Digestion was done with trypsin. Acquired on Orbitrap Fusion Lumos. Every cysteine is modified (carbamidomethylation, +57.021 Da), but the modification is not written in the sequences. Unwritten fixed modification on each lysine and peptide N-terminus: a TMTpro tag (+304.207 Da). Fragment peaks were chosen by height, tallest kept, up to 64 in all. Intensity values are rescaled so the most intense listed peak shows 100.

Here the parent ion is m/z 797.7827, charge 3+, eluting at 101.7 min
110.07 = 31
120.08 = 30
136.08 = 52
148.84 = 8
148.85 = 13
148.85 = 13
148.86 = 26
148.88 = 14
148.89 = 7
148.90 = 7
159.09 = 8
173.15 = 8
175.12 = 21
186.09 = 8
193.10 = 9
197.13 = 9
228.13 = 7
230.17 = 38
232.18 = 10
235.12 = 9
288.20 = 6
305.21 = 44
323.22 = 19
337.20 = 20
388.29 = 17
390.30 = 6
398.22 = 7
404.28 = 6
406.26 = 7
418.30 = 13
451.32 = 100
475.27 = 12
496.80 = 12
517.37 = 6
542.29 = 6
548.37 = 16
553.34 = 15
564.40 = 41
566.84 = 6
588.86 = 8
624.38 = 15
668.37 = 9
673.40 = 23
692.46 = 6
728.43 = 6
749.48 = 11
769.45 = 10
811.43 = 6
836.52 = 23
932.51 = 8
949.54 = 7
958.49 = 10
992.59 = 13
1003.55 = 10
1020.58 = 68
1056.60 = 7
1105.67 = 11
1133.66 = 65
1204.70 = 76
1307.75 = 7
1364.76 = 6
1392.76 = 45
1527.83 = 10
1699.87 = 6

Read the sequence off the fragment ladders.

Precursor record: m/z 797.7827 | charge 3+ | neutral mass 2390.326 Da.

y ions: C-terminus first, starting mass water plus a proton (19.018):
y1 451.32: +432.30 = K(+304.21)
y2 564.40: +113.08 = L/I
y3 692.46: +128.06 = Q
y4 749.48: +57.02 = G
y5 836.52: +87.04 = S
y7 1056.60: +220.08 = a gap, perhaps G + Y
From the last y ion up to MH+: 1334.73 = residues left unassigned

Reading the b ions from the N-terminus, with a proton (1.007) as the start:
b? 673.40: +672.39 = residues left unassigned
b? 949.54: +276.14 = a gap, perhaps L/I + Y
b? 1020.58: +71.04 = A
b? 1133.66: +113.08 = L/I
b? 1204.70: +71.04 = A
b? 1392.76: +188.06 = a gap, perhaps G + M, or S + T
b? 1699.87: +307.11 = a gap, perhaps C(+57.02) + F
From the last b ion to the whole peptide (MH+, less water): 673.45 = residues left unassigned

Between the cleavages of b 1204.70 and y 1056.60, by the precursor mass: 131.04 = M
Between the cleavages of b 1392.76 and y 1056.60, by the precursor mass: 57.02 = G
Between the cleavages of b 1392.76 and y 836.52, by the precursor mass: 163.06 = Y

These singly charged ions give only part of the sequence: [672.39][276.14]ALAMGYSGQLK. Each L may be isoleucine.

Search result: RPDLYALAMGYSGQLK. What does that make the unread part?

672.39: (tmtpro)-RPD, 672.388 by calculation
276.14: LY, 276.147 by calculation
Its calculated mass is 2390.328 Da, and the precursor gives 2390.326.

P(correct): 0.99
Ion assignments: 451.32 is y1 | 564.40 is y2 | 692.46 is y3 | 749.48 is y4 | 836.52 is y5 | 1056.60 is y7 | 673.40 is b3 | 337.20 is b3(2+) | 949.54 is b5 | 475.27 is b5(2+) | 1020.58 is b6 | 1133.66 is b7 | 1204.70 is b8 | 668.37 is b9(2+) | 1392.76 is b10 | 1699.87 is b13 | 769.45 is b4-NH3 | 932.51 is b5-NH3 | 1003.55 is b6-NH3 | 992.59 is a6 | 1105.67 is a7 | 1364.76 is a10 | 186.09 is int GQ | 136.08 is imm. Y | 305.21 is whole tag